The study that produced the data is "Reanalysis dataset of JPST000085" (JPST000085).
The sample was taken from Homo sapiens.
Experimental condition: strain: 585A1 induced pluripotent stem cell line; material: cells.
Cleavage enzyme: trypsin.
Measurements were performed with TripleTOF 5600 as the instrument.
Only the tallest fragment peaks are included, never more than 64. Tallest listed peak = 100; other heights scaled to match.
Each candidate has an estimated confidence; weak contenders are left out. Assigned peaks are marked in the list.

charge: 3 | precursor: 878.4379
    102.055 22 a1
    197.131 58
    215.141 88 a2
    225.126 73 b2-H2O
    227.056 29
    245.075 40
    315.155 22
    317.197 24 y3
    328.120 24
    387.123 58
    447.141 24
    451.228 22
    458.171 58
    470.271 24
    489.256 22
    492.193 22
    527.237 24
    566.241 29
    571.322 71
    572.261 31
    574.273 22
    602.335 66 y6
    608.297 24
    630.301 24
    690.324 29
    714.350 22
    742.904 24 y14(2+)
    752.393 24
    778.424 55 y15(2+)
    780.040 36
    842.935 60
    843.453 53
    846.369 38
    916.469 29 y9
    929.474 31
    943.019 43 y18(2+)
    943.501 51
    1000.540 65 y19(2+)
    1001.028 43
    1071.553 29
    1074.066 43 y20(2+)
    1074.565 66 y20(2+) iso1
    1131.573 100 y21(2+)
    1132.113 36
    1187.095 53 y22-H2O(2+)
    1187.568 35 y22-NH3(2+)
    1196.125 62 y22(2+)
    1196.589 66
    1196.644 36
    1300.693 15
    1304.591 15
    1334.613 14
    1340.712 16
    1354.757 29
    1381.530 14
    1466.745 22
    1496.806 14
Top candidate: EIEDFDSLEALRLEGNTVGVEAAR [90%]
Modifications: none; Monoisotopic mass: 2632.2980 Da; Mass error: -2.3 ppm; Explained intensity: 39%; Backbone bonds with an ion: 10 of 23; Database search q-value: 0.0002; Taxon: Homo sapiens; Measured neutral mass: 2632.292 Da; Order not fixed by the main ion series: E1-I2, S7-E9, L11-G15, N16-V18, G19-E21, A22-R24